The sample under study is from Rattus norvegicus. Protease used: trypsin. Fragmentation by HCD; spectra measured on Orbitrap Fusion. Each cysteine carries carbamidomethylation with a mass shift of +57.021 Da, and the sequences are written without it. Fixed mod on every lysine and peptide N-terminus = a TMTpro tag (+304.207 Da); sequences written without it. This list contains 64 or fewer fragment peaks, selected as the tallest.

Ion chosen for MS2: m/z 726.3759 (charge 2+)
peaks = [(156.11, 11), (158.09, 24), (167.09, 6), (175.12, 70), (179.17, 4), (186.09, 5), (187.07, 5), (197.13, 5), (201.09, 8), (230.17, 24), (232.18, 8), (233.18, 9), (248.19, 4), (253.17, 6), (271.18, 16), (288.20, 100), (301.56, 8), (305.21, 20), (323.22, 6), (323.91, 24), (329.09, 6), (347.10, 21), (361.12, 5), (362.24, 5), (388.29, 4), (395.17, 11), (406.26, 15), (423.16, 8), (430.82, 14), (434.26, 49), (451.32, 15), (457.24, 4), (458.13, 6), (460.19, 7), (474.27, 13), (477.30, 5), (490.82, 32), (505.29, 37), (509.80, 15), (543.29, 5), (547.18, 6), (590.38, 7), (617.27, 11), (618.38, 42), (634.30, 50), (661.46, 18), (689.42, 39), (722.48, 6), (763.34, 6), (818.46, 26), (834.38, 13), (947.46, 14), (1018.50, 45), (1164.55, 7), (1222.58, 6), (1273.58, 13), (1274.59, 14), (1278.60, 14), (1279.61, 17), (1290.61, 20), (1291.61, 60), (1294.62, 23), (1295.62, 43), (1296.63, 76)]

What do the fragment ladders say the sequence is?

The precursor appears at m/z 726.3759 with charge 2+; its neutral mass is 1450.737 Da.

y ladder from the C-terminus, baseline water + proton = 19.018:
y1 175.12: +156.10 = R
y2 288.20: +113.08 = L/I
y? 474.27: +186.07 = a gap, perhaps W, or A + D, or E + G
y? 634.30: +160.03 = C(+57.02)
y? 763.34: +129.04 = E
y? 834.38: +71.04 = A
y? 947.46: +113.08 = L/I
y? 1018.50: +71.04 = A
Last y ion to MH+: 433.24 = E with the terminal +304.21

For the b series, read from the N-terminus and start from a proton (1.007):
b1 434.26: +433.25 = E with the terminal +304.21
b2 505.29: +71.03 = A
b3 618.38: +113.09 = L/I
b4 689.42: +71.04 = A
b5 818.46: +129.04 = E
b? 1164.55: +346.09 = a gap, perhaps C(+57.02) + W
MH+ - H2O - last b ion: 269.18 = a gap, perhaps L/I + R

What the steps support is EALAEC(186.07 Da)LR; they leave the rest open. Read L as L or I.

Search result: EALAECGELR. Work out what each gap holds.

The gap of 186.07 is GE, calculated 186.064.
Its calculated mass is 1450.741 Da, and the precursor gives 1450.737.

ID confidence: firm
Peaks accounted for: {"y1-NH3": 158.09, "y1": 175.12, "int(GE)": 187.07, "int(AE)": 201.09, "y2-NH3": 271.18, "y2": 288.20, "cleaved tag": 305.21, "int(ECG-H2O)": 329.09, "int(ECG)": 347.10, "int(AEC)": 361.12, "a1": 406.26, "b1": 434.26, "y4-NH3": 457.24, "int(CGEL)": 460.19, "y4": 474.27, "a2": 477.30, "b2": 505.29, "a3": 590.38, "y5-NH3": 617.27, "b3": 618.38, "y5": 634.30, "b4": 689.42, "y6": 763.34, "b5": 818.46, "y7": 834.38, "y8": 947.46, "y9": 1018.50, "b8": 1164.55}